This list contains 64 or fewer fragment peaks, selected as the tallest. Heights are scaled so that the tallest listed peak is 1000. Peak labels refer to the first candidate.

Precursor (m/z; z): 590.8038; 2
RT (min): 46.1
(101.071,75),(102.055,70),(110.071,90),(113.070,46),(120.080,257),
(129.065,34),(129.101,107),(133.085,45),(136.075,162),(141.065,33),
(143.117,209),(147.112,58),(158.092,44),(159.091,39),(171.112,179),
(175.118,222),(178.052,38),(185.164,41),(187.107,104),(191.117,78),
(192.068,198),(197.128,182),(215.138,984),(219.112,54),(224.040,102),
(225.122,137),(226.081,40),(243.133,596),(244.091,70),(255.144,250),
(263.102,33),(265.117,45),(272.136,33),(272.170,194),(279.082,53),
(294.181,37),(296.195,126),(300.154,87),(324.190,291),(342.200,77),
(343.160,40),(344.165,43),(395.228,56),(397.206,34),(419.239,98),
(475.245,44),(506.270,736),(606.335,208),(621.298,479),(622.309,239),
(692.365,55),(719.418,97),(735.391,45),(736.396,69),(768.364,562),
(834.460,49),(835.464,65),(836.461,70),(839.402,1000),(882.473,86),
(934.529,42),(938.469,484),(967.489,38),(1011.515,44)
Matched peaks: 175.12 -> y1+ | 272.17 -> y2+ | 419.24 -> y3+ | 506.27 -> y4+ | 621.30 -> y5+ | 768.36 -> y6+ | 839.40 -> y7+ | 938.47 -> y8+ | 243.13 -> b2+ | 342.20 -> b3+ | 158.09 -> y1-NH3+ | 255.14 -> y2-NH3+ | 225.12 -> b2-H2O+ | 324.19 -> b3-H2O+ | 395.23 -> b4-H2O+ | 102.06 -> a1+ | 215.14 -> a2+ | 143.12 -> internal VA-CO | 171.11 -> internal VA | 191.12 -> internal AF-CO | 219.11 -> internal AF | 263.10 -> internal FD | 120.08 -> immonium F
Peptide call: ELVAFDSFPR (prob. 99%)
Molecular formula: C55H81N13O16; Theoretical neutral mass: 1179.5924 Da; Bond coverage: 8 of 9; Order not fixed by the main ion series: E1-L2

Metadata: The protease here was trypsin. The experiment used Q Exactive HF as its mass spectrometer.